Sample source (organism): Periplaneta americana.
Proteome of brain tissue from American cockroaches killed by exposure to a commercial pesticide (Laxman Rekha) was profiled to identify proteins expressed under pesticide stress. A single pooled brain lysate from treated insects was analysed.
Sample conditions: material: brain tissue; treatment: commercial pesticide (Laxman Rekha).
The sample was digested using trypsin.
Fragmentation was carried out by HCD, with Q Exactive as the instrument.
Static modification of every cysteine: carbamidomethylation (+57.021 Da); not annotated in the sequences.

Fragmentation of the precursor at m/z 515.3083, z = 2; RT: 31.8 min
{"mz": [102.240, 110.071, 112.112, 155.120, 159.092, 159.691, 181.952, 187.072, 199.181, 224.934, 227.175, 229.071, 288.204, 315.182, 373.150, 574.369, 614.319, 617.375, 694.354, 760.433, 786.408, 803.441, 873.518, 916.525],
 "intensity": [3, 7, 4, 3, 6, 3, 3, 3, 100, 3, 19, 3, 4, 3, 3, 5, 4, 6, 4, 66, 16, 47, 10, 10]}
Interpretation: IIGEWKLK(+43.01) (0.25); IIGEWK(+43.01)LK (0.15); something else (0.60)
Too few site-determining ions to place the modification firmly.
Measured neutral mass: 1028.602 Da
Peak identities (best match):
ion	m/z
immonium W	159.092
internal-GE	187.072
a2	199.181
b2	227.175
internal-WK	315.182
internal-GEW	373.150
y4	617.375
y6-NH3	786.408
y6	803.441
y7	916.525